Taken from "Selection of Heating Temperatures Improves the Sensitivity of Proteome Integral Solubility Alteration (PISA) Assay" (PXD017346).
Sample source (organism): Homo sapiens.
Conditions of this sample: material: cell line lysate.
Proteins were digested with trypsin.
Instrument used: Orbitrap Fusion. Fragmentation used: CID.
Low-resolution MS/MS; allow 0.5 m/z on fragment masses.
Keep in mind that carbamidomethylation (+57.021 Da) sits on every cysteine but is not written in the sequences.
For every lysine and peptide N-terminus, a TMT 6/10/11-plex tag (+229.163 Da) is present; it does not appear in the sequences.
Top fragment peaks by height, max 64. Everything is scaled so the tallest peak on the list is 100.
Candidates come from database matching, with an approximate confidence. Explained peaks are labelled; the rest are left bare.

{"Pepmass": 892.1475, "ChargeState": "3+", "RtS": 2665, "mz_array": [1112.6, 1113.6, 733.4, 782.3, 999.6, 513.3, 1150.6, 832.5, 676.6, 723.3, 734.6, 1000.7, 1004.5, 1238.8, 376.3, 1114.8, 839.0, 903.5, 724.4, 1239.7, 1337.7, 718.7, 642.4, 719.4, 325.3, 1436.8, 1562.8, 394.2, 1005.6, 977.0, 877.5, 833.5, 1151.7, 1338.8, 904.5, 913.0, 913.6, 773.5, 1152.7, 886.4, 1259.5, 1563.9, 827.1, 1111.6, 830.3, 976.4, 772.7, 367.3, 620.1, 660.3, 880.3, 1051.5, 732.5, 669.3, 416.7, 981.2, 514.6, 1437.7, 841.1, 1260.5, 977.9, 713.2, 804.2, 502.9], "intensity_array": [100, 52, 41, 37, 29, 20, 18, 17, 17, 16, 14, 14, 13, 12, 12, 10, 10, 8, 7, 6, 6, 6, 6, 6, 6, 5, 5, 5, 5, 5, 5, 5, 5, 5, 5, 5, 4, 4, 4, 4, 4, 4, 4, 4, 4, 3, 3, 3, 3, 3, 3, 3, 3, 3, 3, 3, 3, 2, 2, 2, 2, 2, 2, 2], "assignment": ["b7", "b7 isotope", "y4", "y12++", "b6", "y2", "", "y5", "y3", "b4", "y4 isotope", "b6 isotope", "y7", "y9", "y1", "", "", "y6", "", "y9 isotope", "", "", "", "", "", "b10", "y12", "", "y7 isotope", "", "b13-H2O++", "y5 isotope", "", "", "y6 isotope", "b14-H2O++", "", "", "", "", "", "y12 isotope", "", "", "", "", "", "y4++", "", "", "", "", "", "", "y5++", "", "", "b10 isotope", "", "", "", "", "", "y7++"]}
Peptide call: SQYDYILPQVSFTAVGYHK
Chance of being right: 99%
Alternatives: nothing close
Chemical formula: C120[13C]8H190N26[15N]2O34; Matched intensity: 73%; Cleavages seen: 11 of 18; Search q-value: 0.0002; Observed mass: 2673.421 Da; Order taken from the database: S1-D4, Y5-I6, P8-V10, S11-F12